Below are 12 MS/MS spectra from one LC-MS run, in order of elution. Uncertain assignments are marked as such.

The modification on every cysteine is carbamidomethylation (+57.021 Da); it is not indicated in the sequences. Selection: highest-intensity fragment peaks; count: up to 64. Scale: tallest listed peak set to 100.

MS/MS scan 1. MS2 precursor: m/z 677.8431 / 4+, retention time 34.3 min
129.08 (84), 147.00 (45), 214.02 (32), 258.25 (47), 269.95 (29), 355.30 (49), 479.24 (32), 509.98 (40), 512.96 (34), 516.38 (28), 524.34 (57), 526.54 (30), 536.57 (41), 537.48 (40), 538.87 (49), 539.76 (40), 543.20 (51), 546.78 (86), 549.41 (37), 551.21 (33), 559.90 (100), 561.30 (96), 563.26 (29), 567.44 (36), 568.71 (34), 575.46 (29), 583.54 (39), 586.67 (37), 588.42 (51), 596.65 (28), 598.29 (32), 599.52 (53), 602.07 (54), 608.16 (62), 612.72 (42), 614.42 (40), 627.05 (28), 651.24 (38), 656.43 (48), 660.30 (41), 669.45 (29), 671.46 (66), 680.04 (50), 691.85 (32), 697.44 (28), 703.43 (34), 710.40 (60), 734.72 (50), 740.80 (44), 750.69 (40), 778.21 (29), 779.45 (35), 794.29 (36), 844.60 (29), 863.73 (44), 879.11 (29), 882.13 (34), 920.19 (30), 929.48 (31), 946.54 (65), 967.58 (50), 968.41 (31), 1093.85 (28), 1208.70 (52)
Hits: no peptide assigned

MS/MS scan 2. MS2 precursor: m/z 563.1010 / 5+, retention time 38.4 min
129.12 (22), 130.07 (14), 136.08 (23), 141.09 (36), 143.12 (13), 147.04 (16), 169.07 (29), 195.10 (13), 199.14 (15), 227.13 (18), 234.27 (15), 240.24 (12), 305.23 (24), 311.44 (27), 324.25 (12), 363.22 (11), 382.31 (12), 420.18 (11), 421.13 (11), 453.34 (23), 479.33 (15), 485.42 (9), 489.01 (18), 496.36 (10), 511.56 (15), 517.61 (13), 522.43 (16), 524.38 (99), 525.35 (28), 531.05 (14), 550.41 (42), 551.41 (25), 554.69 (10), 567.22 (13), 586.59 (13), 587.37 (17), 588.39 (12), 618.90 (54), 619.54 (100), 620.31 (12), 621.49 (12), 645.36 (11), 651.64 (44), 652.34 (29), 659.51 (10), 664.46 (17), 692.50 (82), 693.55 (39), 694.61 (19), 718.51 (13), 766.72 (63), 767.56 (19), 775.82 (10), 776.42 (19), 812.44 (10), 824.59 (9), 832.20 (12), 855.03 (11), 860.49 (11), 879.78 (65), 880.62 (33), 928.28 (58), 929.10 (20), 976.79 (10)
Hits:
  AAPK(me)AAPAPAPPPEPERPKEVEFDASK (0.85)
Labelled peaks: {"y1": 147.04, "y2": 234.27, "y3": 305.23, "y4": 420.18, "y5": 567.22, "y13^2": 766.72, "y13^3": 511.56, "y15^2": 879.78, "y16^2": 928.28, "y17^2": 976.79, "y17^3": 651.64, "b2": 143.12, "b3": 240.24, "b4": 382.31, "b5": 453.34, "b6": 524.38, "b7": 621.49, "b7^2": 311.44, "b8": 692.50, "b10": 860.49, "b11^2": 479.33, "b17^2": 832.20, "y1-18": 129.12, "b6 isotope": 525.35, "b8 isotope": 693.55}

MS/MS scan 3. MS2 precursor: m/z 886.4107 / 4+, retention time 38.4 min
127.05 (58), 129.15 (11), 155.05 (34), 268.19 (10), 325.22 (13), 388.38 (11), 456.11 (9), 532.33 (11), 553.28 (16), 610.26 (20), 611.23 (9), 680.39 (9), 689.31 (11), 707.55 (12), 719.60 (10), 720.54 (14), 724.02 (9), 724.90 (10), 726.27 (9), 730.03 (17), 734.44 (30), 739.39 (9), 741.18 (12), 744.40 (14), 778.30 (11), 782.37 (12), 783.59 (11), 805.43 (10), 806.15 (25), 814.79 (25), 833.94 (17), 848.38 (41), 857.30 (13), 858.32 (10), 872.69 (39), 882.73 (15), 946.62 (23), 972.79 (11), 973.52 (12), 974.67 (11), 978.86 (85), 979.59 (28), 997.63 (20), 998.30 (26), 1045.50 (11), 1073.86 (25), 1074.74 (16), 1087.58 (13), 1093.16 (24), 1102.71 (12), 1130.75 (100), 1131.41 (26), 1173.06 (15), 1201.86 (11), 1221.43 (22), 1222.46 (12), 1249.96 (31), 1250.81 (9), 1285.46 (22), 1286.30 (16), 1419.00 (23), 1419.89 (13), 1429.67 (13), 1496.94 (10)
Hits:
  GPP(ox)GPMGPPGLAGP(ox)PGESGREGAP(ox)GAEGSP(ox)GRDGSP(ox)GAK (0.35)
Labelled peaks: {"y4": 388.38, "y6": 532.33, "y10": 973.52, "y19^2": 872.69, "y21^2": 979.59, "y23^2": 1087.58, "y26^2": 1221.43, "y27^2": 1249.96, "y28^3": 857.30, "y31^2": 1419.00, "y33^3": 997.63, "y35^3": 1073.86, "b2": 155.05, "b3": 268.19, "b4": 325.22, "b6": 553.28, "b7": 610.26, "b12": 1045.50, "b13": 1102.71, "y1-18": 129.15, "b8-18": 689.31, "a2": 127.05, "y16^2 or y24^3": 744.40, "y28^2 or b29^2": 1285.46, "b7 isotope": 611.23}

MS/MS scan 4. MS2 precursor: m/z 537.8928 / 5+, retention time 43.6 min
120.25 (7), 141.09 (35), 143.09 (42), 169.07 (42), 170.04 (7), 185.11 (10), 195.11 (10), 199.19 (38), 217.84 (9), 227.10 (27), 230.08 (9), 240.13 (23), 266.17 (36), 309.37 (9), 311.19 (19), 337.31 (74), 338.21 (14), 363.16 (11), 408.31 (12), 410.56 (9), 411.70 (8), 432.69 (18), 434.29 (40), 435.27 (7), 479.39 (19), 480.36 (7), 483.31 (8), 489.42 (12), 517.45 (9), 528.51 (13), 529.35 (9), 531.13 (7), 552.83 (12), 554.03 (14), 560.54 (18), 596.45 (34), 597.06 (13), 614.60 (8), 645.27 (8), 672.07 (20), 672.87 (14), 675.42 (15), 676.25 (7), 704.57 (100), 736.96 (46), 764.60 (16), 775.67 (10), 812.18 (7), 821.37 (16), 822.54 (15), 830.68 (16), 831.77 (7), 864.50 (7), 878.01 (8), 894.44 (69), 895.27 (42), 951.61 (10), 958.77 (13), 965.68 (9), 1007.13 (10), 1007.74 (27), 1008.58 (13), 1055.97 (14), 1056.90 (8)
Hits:
  AAPAPAPPPEPERPKEVEFDASK(me)IK (0.75)
  AAPAPAPPPEPERPKEVEFDASKIK(me) (0.05)
Labelled peaks under the best match: {"y4": 489.42, "y5": 560.54, "y6": 675.42, "y7": 822.54, "y8": 951.61, "y15^2": 894.44, "y15^3": 596.45, "y16^2": 958.77, "y17^2": 1007.13, "y18^2": 1055.97, "b2": 143.09, "b3": 240.13, "b4": 311.19, "b5": 408.31, "b6": 479.39, "b8^2": 337.31, "imm(F)": 120.25, "b6 isotope": 480.36, "y6 isotope": 676.25}

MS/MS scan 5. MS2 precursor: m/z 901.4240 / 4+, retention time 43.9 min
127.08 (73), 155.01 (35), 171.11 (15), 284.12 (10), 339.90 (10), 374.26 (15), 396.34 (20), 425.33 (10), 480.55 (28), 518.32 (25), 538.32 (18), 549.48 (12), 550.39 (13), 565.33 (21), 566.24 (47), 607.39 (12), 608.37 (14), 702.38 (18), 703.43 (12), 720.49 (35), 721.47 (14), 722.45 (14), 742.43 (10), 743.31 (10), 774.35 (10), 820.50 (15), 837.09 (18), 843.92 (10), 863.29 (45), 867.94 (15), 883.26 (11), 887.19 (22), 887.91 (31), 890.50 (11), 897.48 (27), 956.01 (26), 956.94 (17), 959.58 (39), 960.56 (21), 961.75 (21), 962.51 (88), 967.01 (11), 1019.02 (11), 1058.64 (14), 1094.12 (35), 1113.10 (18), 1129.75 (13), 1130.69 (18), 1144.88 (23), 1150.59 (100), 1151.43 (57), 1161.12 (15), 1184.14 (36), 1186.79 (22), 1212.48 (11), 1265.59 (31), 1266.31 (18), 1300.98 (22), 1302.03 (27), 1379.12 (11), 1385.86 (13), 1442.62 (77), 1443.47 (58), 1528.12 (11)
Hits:
  GPP(ox)GPQGLP(ox)GLAGTAGEP(ox)GRDGNP(ox)GSDGLP(ox)GRDGSP(ox)GGK (0.35)
Labelled peaks: {"y4": 374.26, "y6": 518.32, "y10": 959.58, "y10^2": 480.55, "y12": 1129.75, "y12^2": 565.33, "y18^2": 837.09, "y27^3": 843.92, "y28^2": 1300.98, "y30^2": 1385.86, "y31^2": 1442.62, "b2": 155.01, "b6": 550.39, "b7": 607.39, "b8": 720.49, "b10": 890.50, "b28^2": 1266.31, "b30^2": 1379.12, "b8-18": 702.38, "a2": 127.08, "y24^2 or y37^3": 1150.59, "b8 isotope": 721.47, "y10 isotope": 960.56}

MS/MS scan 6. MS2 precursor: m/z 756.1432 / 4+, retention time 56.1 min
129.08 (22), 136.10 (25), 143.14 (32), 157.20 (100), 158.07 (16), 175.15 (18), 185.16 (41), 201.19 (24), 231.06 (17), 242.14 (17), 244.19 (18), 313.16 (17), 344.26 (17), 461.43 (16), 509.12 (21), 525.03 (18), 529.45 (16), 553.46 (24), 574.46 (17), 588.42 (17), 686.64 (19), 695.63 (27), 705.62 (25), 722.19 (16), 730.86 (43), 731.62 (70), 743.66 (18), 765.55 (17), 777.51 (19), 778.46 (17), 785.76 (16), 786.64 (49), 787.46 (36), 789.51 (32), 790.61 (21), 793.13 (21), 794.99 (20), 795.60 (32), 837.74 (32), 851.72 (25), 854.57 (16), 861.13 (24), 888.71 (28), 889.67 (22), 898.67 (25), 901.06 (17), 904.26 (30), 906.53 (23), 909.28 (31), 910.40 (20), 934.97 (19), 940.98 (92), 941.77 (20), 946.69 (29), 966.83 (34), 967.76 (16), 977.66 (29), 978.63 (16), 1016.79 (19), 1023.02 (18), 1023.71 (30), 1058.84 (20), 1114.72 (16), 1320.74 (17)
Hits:
  ALQEAHQQALDDLQAEEDKVNTLTK(me)AK (0.80)
Labelled peaks: {"y4": 461.43, "y5": 574.46, "y7": 789.51, "y8": 888.71, "y9": 1016.79, "y9^2": 509.12, "y12^2": 695.63, "y13^2": 730.86, "y14^2": 794.99, "y15^2": 851.72, "y16^2": 909.28, "y17^2": 966.83, "y18^2": 1023.02, "y23^3": 861.13, "y24^3": 904.26, "b2": 185.16, "b3": 313.16, "b8": 906.53, "b9": 977.66, "b12": 1320.74, "y1-18": 129.08, "y2-17": 201.19, "y10-17": 1114.72, "a2": 157.20, "y19^2 or b19-18^2": 1058.84, "b9 isotope": 978.63}

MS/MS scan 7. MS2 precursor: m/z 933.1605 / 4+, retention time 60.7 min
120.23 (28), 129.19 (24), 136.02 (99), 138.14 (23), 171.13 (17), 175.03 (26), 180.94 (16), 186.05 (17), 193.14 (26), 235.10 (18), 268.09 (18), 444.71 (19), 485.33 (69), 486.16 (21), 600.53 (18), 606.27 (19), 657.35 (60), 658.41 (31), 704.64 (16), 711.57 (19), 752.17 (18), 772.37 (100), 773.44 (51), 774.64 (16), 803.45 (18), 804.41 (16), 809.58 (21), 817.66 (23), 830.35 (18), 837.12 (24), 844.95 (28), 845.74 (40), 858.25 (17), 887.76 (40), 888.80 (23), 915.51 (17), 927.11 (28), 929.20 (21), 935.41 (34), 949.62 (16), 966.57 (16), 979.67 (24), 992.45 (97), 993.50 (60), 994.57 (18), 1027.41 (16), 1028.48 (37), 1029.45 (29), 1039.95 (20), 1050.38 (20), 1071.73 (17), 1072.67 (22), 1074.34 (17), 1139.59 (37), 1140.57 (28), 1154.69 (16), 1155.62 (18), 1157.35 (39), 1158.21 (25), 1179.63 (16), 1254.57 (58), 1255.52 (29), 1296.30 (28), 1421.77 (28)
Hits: unknown

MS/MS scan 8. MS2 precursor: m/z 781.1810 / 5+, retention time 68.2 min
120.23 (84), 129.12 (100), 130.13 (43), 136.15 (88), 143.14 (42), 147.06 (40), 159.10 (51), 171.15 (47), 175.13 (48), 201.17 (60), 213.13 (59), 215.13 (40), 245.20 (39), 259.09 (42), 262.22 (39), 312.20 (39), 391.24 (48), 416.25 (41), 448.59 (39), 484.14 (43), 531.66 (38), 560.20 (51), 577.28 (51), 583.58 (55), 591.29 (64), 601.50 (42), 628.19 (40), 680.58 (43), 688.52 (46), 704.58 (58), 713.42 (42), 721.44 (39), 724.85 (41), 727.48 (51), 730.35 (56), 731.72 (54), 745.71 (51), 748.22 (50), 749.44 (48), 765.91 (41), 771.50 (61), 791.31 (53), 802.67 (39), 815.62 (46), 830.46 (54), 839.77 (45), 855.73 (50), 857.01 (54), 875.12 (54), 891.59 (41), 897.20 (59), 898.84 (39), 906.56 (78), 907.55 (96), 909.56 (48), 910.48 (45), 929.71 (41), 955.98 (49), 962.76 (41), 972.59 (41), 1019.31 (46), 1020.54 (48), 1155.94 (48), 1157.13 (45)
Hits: no confident match

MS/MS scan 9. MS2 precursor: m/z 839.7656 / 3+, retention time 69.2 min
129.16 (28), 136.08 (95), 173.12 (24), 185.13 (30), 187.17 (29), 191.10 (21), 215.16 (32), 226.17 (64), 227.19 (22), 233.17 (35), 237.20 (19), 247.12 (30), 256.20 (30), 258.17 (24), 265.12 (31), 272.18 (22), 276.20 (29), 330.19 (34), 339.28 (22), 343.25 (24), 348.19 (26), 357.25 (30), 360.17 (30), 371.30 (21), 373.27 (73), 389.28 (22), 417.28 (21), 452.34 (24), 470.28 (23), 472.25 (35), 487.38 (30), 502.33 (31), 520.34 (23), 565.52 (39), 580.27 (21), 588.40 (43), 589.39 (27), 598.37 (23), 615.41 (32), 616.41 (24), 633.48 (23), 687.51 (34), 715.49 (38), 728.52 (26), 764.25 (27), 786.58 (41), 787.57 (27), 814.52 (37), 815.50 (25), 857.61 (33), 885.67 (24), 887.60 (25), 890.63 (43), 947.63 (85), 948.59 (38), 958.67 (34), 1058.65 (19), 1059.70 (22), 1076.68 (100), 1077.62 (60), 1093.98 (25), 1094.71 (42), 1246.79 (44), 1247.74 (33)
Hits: no peptide assigned

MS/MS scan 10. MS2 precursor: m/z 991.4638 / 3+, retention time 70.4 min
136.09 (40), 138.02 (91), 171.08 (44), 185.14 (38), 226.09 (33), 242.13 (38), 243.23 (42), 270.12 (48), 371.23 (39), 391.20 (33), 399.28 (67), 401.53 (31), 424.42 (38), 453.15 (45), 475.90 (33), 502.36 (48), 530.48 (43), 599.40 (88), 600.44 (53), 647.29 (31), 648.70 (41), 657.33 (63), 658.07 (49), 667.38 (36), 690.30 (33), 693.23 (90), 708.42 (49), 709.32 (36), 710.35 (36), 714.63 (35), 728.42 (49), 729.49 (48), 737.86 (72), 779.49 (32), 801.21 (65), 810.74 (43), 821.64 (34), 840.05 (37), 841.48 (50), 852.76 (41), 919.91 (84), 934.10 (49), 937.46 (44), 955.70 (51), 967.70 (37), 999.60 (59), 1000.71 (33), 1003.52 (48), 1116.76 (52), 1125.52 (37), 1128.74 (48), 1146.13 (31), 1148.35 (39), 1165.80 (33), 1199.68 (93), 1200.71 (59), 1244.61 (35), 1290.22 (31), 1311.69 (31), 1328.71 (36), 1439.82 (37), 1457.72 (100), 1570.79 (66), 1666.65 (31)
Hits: no confident match

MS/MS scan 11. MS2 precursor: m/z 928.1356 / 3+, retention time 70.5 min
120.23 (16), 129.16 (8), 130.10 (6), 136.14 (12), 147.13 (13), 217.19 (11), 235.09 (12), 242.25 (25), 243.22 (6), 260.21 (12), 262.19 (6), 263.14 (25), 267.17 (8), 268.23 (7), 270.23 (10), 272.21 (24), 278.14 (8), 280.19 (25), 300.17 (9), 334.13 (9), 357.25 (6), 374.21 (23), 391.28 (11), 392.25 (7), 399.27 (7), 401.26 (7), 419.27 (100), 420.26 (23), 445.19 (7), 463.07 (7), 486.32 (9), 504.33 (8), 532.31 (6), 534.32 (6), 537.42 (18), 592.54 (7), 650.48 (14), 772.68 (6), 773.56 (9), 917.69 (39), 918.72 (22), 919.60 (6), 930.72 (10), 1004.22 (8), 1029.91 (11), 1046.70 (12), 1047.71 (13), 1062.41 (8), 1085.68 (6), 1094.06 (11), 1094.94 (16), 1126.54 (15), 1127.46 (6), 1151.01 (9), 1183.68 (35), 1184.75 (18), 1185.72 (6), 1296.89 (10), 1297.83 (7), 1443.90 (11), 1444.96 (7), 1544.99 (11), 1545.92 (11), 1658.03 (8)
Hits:
  FDK(fo)IEDM(ox)AMLTFLHEPAVLYNLK (0.65)
  FDK(fo)IEDMAM(ox)LTFLHEPAVLYNLK (0.25)
Labelled peaks under the best match: {"y1": 147.13, "y2": 260.21, "y3": 374.21, "y4": 537.42, "y5": 650.48, "y8": 917.69, "y9": 1046.70, "y10": 1183.68, "y10^2": 592.54, "y11": 1296.89, "y12": 1443.90, "y13": 1544.99, "y14": 1658.03, "y16^2": 930.72, "y17^2": 1004.22, "y19^2": 1126.54, "b2": 263.14, "b3": 419.27, "b4": 532.31, "y1-18": 129.16, "y2-18": 242.25, "y3-17": 357.25, "b3-18": 401.26, "a3": 391.28, "a4": 504.33, "imm(F)": 120.23, "imm(Y)": 136.14, "b3 isotope": 420.26, "y8 isotope": 918.72, "y10 isotope": 1184.75, "y11 isotope": 1297.83, "y12 isotope": 1444.96, "y13 isotope": 1545.92}

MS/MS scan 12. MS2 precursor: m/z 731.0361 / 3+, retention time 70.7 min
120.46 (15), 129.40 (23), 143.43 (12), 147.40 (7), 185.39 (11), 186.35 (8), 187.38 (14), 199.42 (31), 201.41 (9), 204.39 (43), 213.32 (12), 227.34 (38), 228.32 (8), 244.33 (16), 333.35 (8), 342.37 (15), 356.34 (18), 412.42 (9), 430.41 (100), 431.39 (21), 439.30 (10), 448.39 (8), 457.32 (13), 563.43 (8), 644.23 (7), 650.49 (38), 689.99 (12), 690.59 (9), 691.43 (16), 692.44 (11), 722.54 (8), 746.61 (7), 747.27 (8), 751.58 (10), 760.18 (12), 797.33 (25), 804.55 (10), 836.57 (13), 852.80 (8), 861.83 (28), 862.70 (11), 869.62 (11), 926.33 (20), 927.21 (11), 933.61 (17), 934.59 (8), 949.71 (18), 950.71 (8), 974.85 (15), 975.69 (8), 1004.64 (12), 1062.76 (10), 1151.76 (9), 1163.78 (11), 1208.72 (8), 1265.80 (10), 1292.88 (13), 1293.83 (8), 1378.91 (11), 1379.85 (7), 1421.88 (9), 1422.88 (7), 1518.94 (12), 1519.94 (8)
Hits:
  GADPEETILNAFK(me)VFDPEGK (0.85)
Labelled peaks: {"y1": 147.40, "y2": 204.39, "y3": 333.35, "y4": 430.41, "y8": 933.61, "y10": 1151.76, "y11": 1265.80, "y12": 1378.91, "y12^2": 689.99, "y13^2": 746.61, "y14^2": 797.33, "y15^2": 861.83, "y16^2": 926.33, "y17^2": 974.85, "y17^3": 650.49, "b3": 244.33, "y2-17": 187.38, "y4-18": 412.42, "y9-18": 1062.76, "y15-18^2": 852.80, "b2 or y1-18": 129.40, "imm(F)": 120.46, "y4 isotope": 431.39, "y8 isotope": 934.59, "y12 isotope": 1379.85}

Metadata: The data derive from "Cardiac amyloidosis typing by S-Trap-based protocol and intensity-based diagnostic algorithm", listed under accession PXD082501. Taxonomy: Homo sapiens. Digested with trypsin. Instrument = Orbitrap Fusion; fragmentation = HCD. Fragments were measured at unit resolution, so match them within 0.5 m/z.